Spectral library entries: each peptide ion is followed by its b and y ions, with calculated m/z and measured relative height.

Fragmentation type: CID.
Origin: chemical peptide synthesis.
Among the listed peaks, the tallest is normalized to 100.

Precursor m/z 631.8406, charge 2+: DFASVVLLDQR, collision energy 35
{263.103, 10} "b2", {303.178, 35} "y2", {334.140, 9} "b3", {372.224, 1} "y6^2", {418.204, 89} "y3", {421.172, 8} "b4",
{465.274, 1} "y8^2", {500.793, 11} "y9^2", {520.240, 23} "b5", {531.289, 72} "y4", {574.327, 2} "y10^2", {619.309, 40} "b6",
{644.373, 71} "y5", {732.393, 42} "b7", {743.441, 100} "y6", {842.509, 18} "y7", {845.477, 71} "b8", {929.541, 20} "y8",
{960.504, 13} "b9", {1000.579, 12} "y9", {1088.562, 8} "b10", {1147.647, 1} "y10"

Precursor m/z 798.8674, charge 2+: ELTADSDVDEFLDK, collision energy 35
{243.134, 1} "b2", {262.140, 2} "y2", {344.182, 1} "b3", {375.224, 3} "y3", {415.219, 1} "b4", {433.219, 1} "y7^2",
{522.292, 6} "y4", {530.246, 1} "b5", {591.762, 1} "y10^2", {617.278, 1} "b6", {627.280, 1} "y11^2", {651.335, 3} "y5",
{677.804, 8} "y12^2", {732.305, 3} "b7", {734.346, 1} "y13^2", {766.362, 100} "y6", {831.373, 1} "b8", {865.430, 4} "y7",
{946.400, 1} "b9", {980.457, 6} "y8", {1067.489, 10} "y9", {1075.443, 1} "b10", {1182.516, 10} "y10", {1222.511, 1} "b11",
{1253.553, 5} "y11", {1335.595, 1} "b12", {1354.601, 4} "y12", {1450.622, 3} "b13", {1467.685, 1} "y13"

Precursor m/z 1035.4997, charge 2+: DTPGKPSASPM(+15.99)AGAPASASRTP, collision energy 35
{314.135, 1} "b3", {371.156, 1} "b4", {373.219, 1} "y3", {460.251, 2} "y4", {499.251, 1} "b5", {531.289, 1} "y5",
{543.250, 1} "b11^2", {566.774, 1} "y12^2", {596.304, 1} "b6", {607.280, 1} "b13^2", {615.301, 1} "y13^2", {618.321, 3} "y6",
{642.798, 1} "b14^2", {658.817, 1} "y14^2", {683.336, 1} "b7", {689.358, 1} "y7", {691.324, 1} "b15^2", {694.335, 1} "y15^2",
{754.373, 2} "b8", {770.359, 1} "b17^2", {786.378, 26} "y17^2", {786.410, 26} "y8", {841.405, 3} "b9", {849.394, 1} "b19^2",
{850.425, 5} "y18^2", {857.448, 3} "y9", {878.936, 6} "y19^2", {914.469, 6} "y10", {927.444, 37} "b20^2", {927.462, 37} "y20^2",
{938.458, 1} "b10", {977.968, 100} "b21^2", {977.986, 100} "y21^2", {985.506, 6} "y11", {1085.493, 1} "b11", {1132.542, 1} "y12",
{1156.530, 1} "b12", {1213.552, 1} "b13", {1229.594, 14} "y13", {1284.589, 4} "b14", {1316.626, 8} "y14", {1381.642, 1} "b15",
{1387.663, 2} "y15", {1452.679, 1} "b16", {1474.695, 2} "y16", {1539.711, 1} "b17", {1571.748, 40} "y17", {1610.748, 1} "b18",
{1697.780, 1} "b19", {1699.843, 1} "y18", {1756.865, 1} "y19", {1853.881, 1} "b20", {1853.917, 1} "y20"

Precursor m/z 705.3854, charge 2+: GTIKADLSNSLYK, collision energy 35
{272.160, 1} "b3", {310.176, 10} "y2", {356.187, 1} "y6^2", {400.255, 3} "b4", {423.260, 2} "y3", {470.243, 1} "y8^2",
{471.293, 15} "b5", {494.259, 2} "b10^2", {510.292, 6} "y4", {569.809, 45} "y10^2", {586.320, 13} "b6", {624.335, 7} "y5",
{626.351, 20} "y11^2", {632.333, 1} "b12^2", {676.875, 3} "y12^2", {699.404, 4} "b7", {711.367, 11} "y6", {786.436, 4} "b8",
{824.451, 25} "y7", {900.479, 3} "b9", {939.478, 48} "y8", {987.511, 2} "b10", {1010.515, 100} "y9", {1100.595, 11} "b11",
{1138.610, 17} "y10", {1251.694, 2} "y11", {1263.658, 9} "b12"

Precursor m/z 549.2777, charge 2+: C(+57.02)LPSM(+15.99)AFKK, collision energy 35
{247.160, 4} "y4^2", {274.122, 17} "b2", {275.208, 3} "y2", {320.678, 1} "y5^2", {364.194, 1} "y6^2", {371.175, 2} "b3",
{412.720, 15} "y7^2", {422.276, 2} "y3", {458.207, 2} "b4", {469.262, 4} "y8^2", {476.225, 3} "b8^2", {493.313, 2} "y4",
{605.242, 1} "b5", {640.349, 2} "y5", {676.279, 2} "b6", {727.381, 3} "y6", {823.348, 4} "b7", {824.433, 100} "y7",
{937.518, 1} "y8", {951.443, 5} "b8"